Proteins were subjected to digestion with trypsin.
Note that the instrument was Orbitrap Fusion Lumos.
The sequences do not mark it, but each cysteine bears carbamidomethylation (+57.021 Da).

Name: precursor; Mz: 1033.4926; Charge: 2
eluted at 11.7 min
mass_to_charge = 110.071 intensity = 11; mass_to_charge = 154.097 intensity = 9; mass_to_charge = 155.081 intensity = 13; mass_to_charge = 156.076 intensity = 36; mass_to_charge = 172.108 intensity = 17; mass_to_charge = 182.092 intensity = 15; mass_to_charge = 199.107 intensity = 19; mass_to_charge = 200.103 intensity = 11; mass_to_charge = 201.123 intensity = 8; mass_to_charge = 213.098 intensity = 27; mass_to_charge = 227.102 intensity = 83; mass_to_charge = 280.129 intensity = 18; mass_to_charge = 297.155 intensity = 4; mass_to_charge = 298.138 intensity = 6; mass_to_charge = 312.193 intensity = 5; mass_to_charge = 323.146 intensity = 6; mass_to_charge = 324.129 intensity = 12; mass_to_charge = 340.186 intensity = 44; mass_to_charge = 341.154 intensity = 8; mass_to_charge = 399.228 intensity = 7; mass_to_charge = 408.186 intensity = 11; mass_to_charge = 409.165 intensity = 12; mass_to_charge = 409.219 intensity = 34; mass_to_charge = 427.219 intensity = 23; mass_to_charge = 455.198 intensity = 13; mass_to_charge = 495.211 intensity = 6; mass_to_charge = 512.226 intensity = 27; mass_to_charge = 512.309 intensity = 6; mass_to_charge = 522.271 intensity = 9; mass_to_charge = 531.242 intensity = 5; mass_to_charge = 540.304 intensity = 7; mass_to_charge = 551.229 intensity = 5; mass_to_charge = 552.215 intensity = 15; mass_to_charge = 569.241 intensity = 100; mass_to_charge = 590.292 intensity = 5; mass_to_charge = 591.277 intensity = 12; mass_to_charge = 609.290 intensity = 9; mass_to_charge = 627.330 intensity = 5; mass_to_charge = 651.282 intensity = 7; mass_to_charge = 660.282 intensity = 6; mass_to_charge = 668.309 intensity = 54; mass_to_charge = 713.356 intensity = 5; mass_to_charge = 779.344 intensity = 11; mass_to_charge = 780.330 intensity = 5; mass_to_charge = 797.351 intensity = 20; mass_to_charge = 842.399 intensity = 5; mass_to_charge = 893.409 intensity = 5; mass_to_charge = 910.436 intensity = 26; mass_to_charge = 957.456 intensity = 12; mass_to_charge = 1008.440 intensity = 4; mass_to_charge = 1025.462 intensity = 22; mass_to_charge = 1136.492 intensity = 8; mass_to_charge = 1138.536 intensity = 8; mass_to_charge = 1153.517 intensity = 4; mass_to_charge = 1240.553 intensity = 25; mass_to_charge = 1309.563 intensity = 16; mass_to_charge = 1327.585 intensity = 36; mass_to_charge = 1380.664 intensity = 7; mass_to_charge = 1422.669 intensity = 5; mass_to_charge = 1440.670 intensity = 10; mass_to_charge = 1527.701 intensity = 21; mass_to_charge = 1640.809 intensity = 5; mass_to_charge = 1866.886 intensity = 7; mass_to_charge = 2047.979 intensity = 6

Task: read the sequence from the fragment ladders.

Precursor m/z 1033.4926 at 2+ works out to 2064.971 Da neutral mass.

From the C-terminus, the y series, with water plus one proton (19.018) as its origin:
y1 156.076: +137.058 = H
y2 213.098: +57.022 = G
y3 341.154: +128.056 = Q
y4 455.198: +114.044 = N
y5 512.226: +57.028 = G
y6 569.241: +57.015 = G
y7 668.309: +99.068 = V
y8 797.351: +129.042 = E
y9 910.436: +113.085 = L/I
y10 1025.462: +115.026 = D
y11 1153.517: +128.055 = Q
y12 1240.553: +87.036 = S
y13 1327.585: +87.032 = S
y14 1440.670: +113.085 = L/I
y15 1527.701: +87.031 = S
y 1866.886: +339.185 = a gap of unknown composition
From the end of the y ladder to the whole peptide (MH+): 199.09 = a gap, perhaps A + Q

b series, read from the N-terminus, starting from a proton (1.007):
b2 200.103: +199.096 = a gap, perhaps A + Q
b3 297.155: +97.052 = P

Joining the ladders at b 297.155 and y 1527.701: 242.13 = a gap, perhaps E + L/I, or K + N

Putting the steps together: [199.096 Da]P[242.13 Da]SLSSQDLEVGGNQGH. This is not a full sequence. Read L as L or I.

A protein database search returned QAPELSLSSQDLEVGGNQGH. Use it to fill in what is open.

The gap of 199.096 is QA, calculated 199.096.
The gap of 242.13 is EL, calculated 242.127.
Total: 2064.971 Da calculated, 2064.971 Da from the precursor.

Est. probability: 0.99
Fragment assignments: 156.076 y1 | 213.098 y2 | 341.154 y3 | 455.198 y4 | 512.226 y5 | 569.241 y6 | 668.309 y7 | 797.351 y8 | 910.436 y9 | 1025.462 y10 | 1153.517 y11 | 1240.553 y12 | 1327.585 y13 | 1440.670 y14 | 1527.701 y15 | 1866.886 y18 | 200.103 b2 | 297.155 b3 | 323.146 y3-H2O | 324.129 y3-NH3 | 552.215 y6-NH3 | 651.282 y7-NH3 | 779.344 y8-H2O | 780.330 y8-NH3 | 893.409 y9-NH3 | 1008.440 y10-NH3 | 1136.492 y11-NH3 | 1309.563 y13-H2O | 1422.669 y14-H2O | 182.092 b2-H2O | 280.129 b3-NH3 | 408.186 b4-H2O | 609.290 b6-NH3 | 1138.536 b11-H2O | 1380.664 b13-H2O | 172.108 a2 | 199.107 internal PE-CO | 201.123 internal LS | 227.102 internal PE | 298.138 internal APE | 340.186 internal PEL | 427.219 internal PELS | 540.304 internal PELSL | 627.330 internal PELSLS | 110.071 imm. H